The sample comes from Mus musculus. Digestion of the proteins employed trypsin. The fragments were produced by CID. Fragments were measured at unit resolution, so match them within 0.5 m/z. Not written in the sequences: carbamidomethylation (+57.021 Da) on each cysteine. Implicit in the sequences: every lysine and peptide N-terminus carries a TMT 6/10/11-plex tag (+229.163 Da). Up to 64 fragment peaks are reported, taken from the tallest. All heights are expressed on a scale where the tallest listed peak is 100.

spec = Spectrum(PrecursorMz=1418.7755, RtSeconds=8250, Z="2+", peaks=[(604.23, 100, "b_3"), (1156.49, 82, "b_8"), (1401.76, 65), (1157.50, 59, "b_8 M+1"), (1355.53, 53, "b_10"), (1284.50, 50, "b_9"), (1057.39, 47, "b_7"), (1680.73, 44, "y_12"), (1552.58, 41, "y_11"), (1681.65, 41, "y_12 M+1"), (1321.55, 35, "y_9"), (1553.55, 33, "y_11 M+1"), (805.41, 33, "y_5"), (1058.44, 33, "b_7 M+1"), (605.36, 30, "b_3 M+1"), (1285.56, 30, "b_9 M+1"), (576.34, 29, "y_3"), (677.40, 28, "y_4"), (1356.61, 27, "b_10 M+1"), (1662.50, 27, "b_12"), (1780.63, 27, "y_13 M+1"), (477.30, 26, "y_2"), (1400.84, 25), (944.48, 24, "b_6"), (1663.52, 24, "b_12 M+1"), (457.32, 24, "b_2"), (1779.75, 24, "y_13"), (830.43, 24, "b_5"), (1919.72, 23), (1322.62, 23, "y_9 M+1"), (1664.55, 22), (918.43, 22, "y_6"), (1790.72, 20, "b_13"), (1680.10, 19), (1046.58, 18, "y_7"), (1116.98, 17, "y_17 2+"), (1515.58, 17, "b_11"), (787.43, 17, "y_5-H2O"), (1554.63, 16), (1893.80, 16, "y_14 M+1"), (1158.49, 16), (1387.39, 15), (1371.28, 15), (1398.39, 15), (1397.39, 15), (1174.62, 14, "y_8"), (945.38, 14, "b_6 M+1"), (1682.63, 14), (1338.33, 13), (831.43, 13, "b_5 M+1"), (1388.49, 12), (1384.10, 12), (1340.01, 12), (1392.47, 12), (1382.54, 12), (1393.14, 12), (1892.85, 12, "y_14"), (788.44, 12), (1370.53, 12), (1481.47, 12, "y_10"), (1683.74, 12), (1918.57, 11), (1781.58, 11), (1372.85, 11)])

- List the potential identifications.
  NLFPENLVQACFQQIQTVTK, probability 0.99